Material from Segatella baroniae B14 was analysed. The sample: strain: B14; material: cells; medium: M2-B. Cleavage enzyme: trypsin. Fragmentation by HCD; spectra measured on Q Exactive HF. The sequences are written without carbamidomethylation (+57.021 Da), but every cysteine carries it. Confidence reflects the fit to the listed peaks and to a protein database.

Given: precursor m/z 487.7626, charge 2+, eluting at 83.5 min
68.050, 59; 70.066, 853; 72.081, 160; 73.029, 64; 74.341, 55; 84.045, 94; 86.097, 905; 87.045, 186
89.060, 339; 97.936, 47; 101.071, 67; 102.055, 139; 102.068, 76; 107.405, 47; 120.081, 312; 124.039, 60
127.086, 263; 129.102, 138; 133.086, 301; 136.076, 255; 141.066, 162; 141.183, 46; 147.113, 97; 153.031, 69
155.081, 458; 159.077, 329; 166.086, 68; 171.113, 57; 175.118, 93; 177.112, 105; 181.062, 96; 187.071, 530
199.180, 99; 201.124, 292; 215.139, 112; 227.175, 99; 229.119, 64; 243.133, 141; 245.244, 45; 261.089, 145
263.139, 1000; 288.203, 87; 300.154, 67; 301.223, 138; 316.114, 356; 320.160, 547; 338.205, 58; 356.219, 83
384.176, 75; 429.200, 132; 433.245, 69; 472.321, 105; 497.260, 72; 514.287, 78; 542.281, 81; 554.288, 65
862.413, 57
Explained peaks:
ion	m/z
y(1)	166.09
y(2)	263.14
y(3)	320.16
y(4)	433.25
b(2)	187.07
b(3)	316.11
b(4)	429.20
b(5)	542.28
a(2)	159.08
a(5)	514.29
int GP-28	127.09
int GP	155.08
int LG	171.11
int LL-28	199.18
int EL-28	215.14
int LL	227.18
int EL	243.13
int ELL-18	338.21
int ELL	356.22
imm P	70.07
imm E-18	84.05
imm L/I	86.10
imm E	102.06
imm F	120.08
Candidates, best first:
1) GEELLLGPF, probability 99%
Modified residues: none | Theoretical neutral mass: 973.5120 Da | Precursor error: -1.4 ppm | Intensity explained: 65% | Bond coverage: 7 of 8 | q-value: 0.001 | Protein's organism: Segatella baroniae | Residues the ladder does not order: G1-E2